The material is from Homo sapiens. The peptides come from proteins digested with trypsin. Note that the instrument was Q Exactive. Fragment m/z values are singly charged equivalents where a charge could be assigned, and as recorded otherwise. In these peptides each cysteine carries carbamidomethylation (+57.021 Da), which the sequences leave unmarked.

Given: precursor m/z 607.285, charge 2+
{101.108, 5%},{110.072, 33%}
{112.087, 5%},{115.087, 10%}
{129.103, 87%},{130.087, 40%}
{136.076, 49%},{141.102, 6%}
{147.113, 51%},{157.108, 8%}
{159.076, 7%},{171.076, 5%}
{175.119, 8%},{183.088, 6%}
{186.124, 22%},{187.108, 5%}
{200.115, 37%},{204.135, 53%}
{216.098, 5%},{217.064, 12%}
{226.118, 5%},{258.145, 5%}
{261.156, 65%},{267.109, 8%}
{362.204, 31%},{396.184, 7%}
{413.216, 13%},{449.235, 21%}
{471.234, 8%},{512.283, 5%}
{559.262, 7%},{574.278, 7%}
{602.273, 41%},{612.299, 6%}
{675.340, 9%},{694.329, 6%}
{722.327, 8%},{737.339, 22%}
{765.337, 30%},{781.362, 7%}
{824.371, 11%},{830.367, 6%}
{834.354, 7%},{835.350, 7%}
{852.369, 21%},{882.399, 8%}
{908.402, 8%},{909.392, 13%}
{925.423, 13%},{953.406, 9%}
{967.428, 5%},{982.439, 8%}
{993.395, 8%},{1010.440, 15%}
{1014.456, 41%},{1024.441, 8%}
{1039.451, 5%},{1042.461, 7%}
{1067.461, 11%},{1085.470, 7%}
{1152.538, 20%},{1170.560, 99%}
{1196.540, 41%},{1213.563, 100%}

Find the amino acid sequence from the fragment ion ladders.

The neutral mass calculated from the precursor m/z 607.285 and charge 2+ is 1212.555 Da.

y ladder from the C-terminus, baseline water + proton = 19.018:
y1 147.113: +128.095 = K
y2 204.135: +57.022 = G
y3 261.156: +57.021 = G
y4 362.204: +101.048 = T
y5 449.235: +87.031 = S
y6 612.299: +163.064 = Y
y8 830.367: +218.068 = possibly A + M(+15.99), or M + S
y10 1014.456: +184.089 = possibly P + S
Difference between MH+ and the last y ion: 199.11 = possibly A + Q

b series from the N-terminal end, starting value H+ (1.007):
b? 200.115: +199.108 = possibly A + Q
b? 471.234: +271.119 = possibly D + R
b? 602.273: +131.039 = M
b? 765.337: +163.064 = Y
b? 852.369: +87.032 = S
b? 1010.440: +158.071 = possibly A + S, or G + T
b? 1067.461: +57.021 = G
Last b -> MH+ - H2O (whole peptide): 128.09 = K

From b 471.234, y 830.367 and the neutral mass: 87.03 = S

What the steps support is (199.108 Da)(184.089 Da)SMYSTGGK; they leave the rest open.

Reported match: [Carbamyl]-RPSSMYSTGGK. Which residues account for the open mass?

[Carbamyl]-R accounts for the 199.108 gap (calc. 199.107).
PS accounts for the 184.089 gap (calc. 184.085).
Whole peptide: calculated 1212.556 Da, measured 1212.555.

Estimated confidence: 90%
Fragment matches: y1 +K 147.113; y2 +G 204.135; y3 +G 261.156; y4 +T 362.204; y5 +S 449.235; y6 +Y 612.299; y8 +SM 830.367; y10 +PS 1014.456; b1 +[Carbamyl]-R 200.115; b4 +PSS 471.234; b5 +M 602.273; b6 +Y 765.337; b7 +S 852.369; b9 +TG 1010.440; b10 +G 1067.461; y1-H2O 129.103; y1-NH3 130.087; y2-H2O 186.124; y2-NH3 187.108; b7-H2O 834.354; b7-NH3 835.350; a5 574.278; a6 737.339; a7 824.371; a9 982.439; precursor 1213.563; int(TG) 159.076; int(TGG) 216.098; K immonium 101.108; R-NH3 immonium 112.087; Y immonium 136.076